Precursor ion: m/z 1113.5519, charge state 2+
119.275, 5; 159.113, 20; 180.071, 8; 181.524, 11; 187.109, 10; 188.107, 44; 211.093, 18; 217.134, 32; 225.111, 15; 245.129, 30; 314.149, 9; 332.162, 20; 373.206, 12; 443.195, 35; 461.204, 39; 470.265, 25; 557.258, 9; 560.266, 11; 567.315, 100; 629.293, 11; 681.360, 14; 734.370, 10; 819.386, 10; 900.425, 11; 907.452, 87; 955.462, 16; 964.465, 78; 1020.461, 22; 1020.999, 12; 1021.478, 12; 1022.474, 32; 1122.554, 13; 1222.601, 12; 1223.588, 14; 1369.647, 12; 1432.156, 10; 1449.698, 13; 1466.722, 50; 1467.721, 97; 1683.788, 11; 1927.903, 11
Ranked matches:
- SVIPFSEPFTVDPENPPPEK (prob. 99%)
Explained intensity: 47%; Observed mass: 2225.089 Da; Order not fixed by the main ion series: S1-V2, I3-E7, T10-V11, P13-E14, P18-K20
Fragment matches: a2 (159.113), b2 (187.109), internal PFS-H2O (314.149), internal PFS (332.162), y3 (373.206), internal PFSE (461.204), y4 (470.265), y5 (567.315), y6 (681.360), y8 (907.452), y17-NH3 2+ (955.462), y9 (1022.474), y11 (1222.601), y12 (1369.647), y13-NH3 (1449.698), y13 (1466.722)

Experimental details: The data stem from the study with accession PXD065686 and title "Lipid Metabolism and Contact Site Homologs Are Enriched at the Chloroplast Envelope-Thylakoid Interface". Sampled organism(s): Lathyrus oleraceus. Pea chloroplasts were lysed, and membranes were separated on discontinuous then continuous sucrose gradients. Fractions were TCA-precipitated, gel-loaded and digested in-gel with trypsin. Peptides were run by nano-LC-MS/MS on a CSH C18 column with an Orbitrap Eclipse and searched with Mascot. Experimental condition: material: chloroplast membrane fraction; extract: sucrose gradient membrane fraction, in-gel tryptic digest. Digestion enzyme: trypsin. What were the spectra measured on? Orbitrap Eclipse.